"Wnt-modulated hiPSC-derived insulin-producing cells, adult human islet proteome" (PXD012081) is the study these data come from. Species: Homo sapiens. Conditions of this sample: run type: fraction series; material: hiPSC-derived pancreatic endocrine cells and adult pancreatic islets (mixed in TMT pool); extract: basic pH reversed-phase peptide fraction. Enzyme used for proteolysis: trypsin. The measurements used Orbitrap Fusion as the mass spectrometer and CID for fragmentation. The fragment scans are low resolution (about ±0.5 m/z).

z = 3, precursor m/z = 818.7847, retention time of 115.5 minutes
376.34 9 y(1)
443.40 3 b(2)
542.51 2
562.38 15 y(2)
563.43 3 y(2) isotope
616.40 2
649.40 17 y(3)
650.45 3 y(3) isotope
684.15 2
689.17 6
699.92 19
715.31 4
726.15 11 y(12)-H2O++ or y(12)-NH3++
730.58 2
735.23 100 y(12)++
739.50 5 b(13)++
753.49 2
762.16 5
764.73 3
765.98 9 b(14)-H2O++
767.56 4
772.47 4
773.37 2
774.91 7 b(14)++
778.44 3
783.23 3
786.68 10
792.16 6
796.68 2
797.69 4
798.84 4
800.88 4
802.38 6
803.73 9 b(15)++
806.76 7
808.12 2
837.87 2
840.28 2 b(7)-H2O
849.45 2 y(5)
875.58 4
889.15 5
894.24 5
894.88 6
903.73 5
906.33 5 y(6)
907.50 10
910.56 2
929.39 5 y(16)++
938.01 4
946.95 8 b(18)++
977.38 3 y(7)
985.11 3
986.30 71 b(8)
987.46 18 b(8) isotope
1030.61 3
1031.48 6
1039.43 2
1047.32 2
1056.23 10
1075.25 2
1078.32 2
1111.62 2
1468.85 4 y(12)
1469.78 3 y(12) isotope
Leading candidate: (+229.16)-VNPGSSSQPPPVTAGSLSWK(+229.16), high
Modifications: a TMT 6/10/11-plex tag on the N-terminus and a TMT 6/10/11-plex tag on K20 | Molecular formula: C104[13C]8H178N26[15N]2O33 | Matched intensity: 62% | Bond coverage: 9 of 19 | From protein: LIM domain transcription factor LMO4 (LMO4, P61968) | Residues: 2-21 | Taxon: Homo sapiens | Measured neutral mass: 2453.332 Da